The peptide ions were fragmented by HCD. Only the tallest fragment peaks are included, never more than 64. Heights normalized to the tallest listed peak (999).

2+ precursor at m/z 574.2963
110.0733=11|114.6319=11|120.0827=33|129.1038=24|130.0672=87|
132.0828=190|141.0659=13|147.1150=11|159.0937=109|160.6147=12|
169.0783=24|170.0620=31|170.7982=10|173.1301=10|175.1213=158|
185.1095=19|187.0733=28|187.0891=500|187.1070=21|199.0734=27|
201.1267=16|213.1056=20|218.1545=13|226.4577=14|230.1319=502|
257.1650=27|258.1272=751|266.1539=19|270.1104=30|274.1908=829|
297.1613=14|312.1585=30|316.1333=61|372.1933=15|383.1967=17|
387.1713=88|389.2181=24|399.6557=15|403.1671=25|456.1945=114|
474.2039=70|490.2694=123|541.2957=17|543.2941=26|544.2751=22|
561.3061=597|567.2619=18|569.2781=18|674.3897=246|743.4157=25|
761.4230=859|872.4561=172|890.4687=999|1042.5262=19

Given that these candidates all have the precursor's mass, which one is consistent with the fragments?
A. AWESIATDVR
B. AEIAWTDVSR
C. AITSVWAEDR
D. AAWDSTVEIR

Option A, AWESIATDVR. Ion matches (b and y): 11 for A, 1 for B, 1 for C and 1 for D.

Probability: 0.99
Annotated peaks: 890.4687 -> y8, 761.4230 -> y7, 274.1908 -> y2, 258.1272 -> b2, 561.3061 -> y5, 230.1319 -> a2, 674.3897 -> y6, 872.4561 -> y8-H2O, 175.1213 -> y1, 490.2694 -> y4, 456.1945 -> b4-H2O, 159.0937 -> Imm-W, 387.1713 -> b3, 474.2039 -> b4, 316.1333 -> int(WE), 257.1650 -> y2-NH3, 543.2941 -> y5-H2O, 403.1671 -> int(WES), 743.4157 -> y7-H2O, 389.2181 -> y3, 544.2751 -> y5-NH3, 569.2781 -> b5-H2O, 201.1267 -> int(SI), 372.1933 -> y3-NH3, 173.1301 -> int(SI-CO)